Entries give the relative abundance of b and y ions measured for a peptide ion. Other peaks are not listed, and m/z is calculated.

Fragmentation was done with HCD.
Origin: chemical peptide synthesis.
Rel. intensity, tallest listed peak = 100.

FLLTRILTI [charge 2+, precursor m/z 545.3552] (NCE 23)
132.102	8	y1
233.150	18	y2
261.160	51	b2
346.234	3	y3
372.742	1	b6++
374.244	5	b3
415.279	9	y7++
429.284	2	b7++
479.808	6	b8++
615.419	6	y5
631.393	3	b5
716.466	27	y6
744.477	11	b6
829.551	100	y7
857.561	41	b7
942.635	6	y8
958.608	11	b8

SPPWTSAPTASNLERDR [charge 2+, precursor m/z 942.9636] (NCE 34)
175.119	100	y1
185.092	58	b2
282.145	33	b3
569.272	17	b5
579.797	17	y10++
615.315	17	y11++
658.831	8	y12++
709.355	25	y13++
802.395	17	y14++
850.921	50	y15++
899.448	50	y16++
925.441	33	b9
1158.586	25	y10

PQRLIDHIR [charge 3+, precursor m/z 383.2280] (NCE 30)
175.119	45	y1
191.614	14	b3++
213.135	19	y3++
226.119	7	b2
248.156	12	b4++
270.648	4	y4++
288.203	26	y2
304.698	5	b5++
362.211	18	b6++
382.220	20	b3
425.262	80	y3
430.741	7	b7++
461.783	14	y7++
487.283	2	b8++
495.304	14	b4
525.812	100	y8++
540.289	40	y4
608.388	2	b5
653.373	8	y5
723.415	17	b6
766.457	9	y6
860.474	2	b7

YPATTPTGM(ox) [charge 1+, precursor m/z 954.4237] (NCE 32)
166.053	6	y1
223.075	19	y2
261.123	16	b2
324.122	11	y3
332.160	9	b3
421.175	100	y4
433.208	8	b4
522.223	16	y5
534.256	12	b5
623.271	3	y6
789.378	3	b8
791.360	7	y8

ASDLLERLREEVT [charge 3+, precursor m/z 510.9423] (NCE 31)
120.066	20	y1
159.076	11	b2
274.103	5	b3
451.756	4	y7++
516.278	5	y8++
572.820	18	y9++
629.362	31	y10++
656.846	36	b11++
686.875	100	y11++
706.381	12	b12++
730.391	91	y12++

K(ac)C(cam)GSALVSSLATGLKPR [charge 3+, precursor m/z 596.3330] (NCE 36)
175.119	46	y1
272.172	34	y2
331.143	11	b2
336.214	12	y6++
371.732	9	y7++
388.165	9	b3
513.351	12	y4
515.306	10	y10++
546.234	29	b5
570.372	58	y5
659.318	69	b6
671.420	71	y6
742.457	100	y7
855.541	30	y8
942.573	41	y9
1029.605	91	y10
1128.674	30	y11

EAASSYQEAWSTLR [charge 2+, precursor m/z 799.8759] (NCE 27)
175.119	16	y1
201.087	42	b2
272.124	28	b3
288.203	13	y2
359.156	13	b4
389.251	24	y3
446.188	7	b5
476.283	96	y4
495.754	5	y8++
577.285	7	y9++
609.251	6	b6
620.801	3	y10++
662.362	80	y5
664.318	4	y11++
699.836	8	y12++
733.399	79	y6
735.355	1	y13++
737.310	10	b7
862.442	93	y7
866.353	6	b8
937.390	6	b9
990.500	100	y8
1123.469	3	b10
1153.564	62	y9
1240.596	54	y10
1327.628	46	y11
1398.665	15	y12

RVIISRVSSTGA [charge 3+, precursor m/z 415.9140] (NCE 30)
147.076	47	y2
248.124	2	y3
363.243	9	b6++
369.261	3	b3
412.777	5	b7++
456.293	15	b8++
482.345	1	b4
499.809	19	b9++
550.333	38	b10++
578.844	100	b11++

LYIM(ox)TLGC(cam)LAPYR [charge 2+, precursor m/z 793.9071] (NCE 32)
175.119	10	y1
277.155	70	b2
338.182	2	y2
390.239	17	b3
435.235	65	y3
475.250	4	y8++
506.272	30	y4
537.274	6	b4
599.291	2	y10++
619.356	13	y5
638.322	5	b5
655.833	2	y11++
751.406	1	b6
779.387	16	y6
836.408	100	y7
949.492	41	y8
1050.540	68	y9
1197.575	27	y10
1310.660	10	y11

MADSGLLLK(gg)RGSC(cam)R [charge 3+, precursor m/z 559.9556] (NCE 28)
203.085	12	b2
318.112	5	b3
405.144	2	b4
439.225	2	y6++
495.767	5	y7++
552.309	8	y8++
608.851	5	y9++
637.362	19	y10++
672.359	1	b12++
680.878	33	y11++
738.391	100	y12++
773.910	72	y13++

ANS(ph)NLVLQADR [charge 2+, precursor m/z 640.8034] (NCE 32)
175.119	15	y1
186.087	10	b2
290.146	7	y2
351.201	3	y6++
353.086	3	b3
361.183	19	y3
467.129	3	b4
489.242	35	y4
580.213	6	b5
602.326	100	y5
701.394	84	y6
814.478	19	y7
928.521	15	y8
1095.519	4	y9

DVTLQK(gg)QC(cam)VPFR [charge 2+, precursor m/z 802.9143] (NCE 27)
175.119	7	y1
215.103	12	b2
316.150	27	b3
322.187	2	y2
419.240	100	y3
429.234	7	b4
518.309	14	y4
524.771	4	y7++
557.293	5	b5
588.801	12	y8++
645.343	20	y9++
678.339	23	y5
695.867	29	y10++
745.401	3	y11++
799.431	7	b6
806.398	41	y6
927.489	3	b7
1048.536	44	y7
1087.520	2	b8
1176.594	38	y8
1186.589	15	b9
1289.678	11	y9
1390.726	5	y10
1430.710	1	b11

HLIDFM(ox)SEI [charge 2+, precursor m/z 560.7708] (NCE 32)
132.102	32	y1
251.150	33	b2
364.234	15	b3
387.186	16	b6++
430.702	4	b7++
479.261	38	b4
626.330	100	b5
773.365	38	b6
860.397	17	b7
989.440	16	b8

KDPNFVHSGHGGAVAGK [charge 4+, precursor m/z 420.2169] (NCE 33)
147.113	40	y1
204.134	66	y2
244.129	24	b2
275.171	60	y3
326.502	22	y11+++
348.693	22	y8++
373.849	14	b10+++
374.240	28	y4
377.204	10	y9++
392.856	6	b11+++
408.548	8	y13+++
411.863	28	b12+++
419.714	24	b7++
420.720	36	y10++
435.543	30	b13+++
445.277	8	y5
455.225	48	b4
463.230	12	b8++
478.913	46	y15+++
489.249	100	y11++
502.298	22	y6
517.255	18	y16+++
538.783	28	y12++
559.320	40	y7
602.293	38	b5
612.318	32	y13++
617.292	14	b12++
652.810	32	b13++
669.339	26	y14++
701.362	10	b6
702.344	6	b14++
753.400	16	y9
840.432	24	y10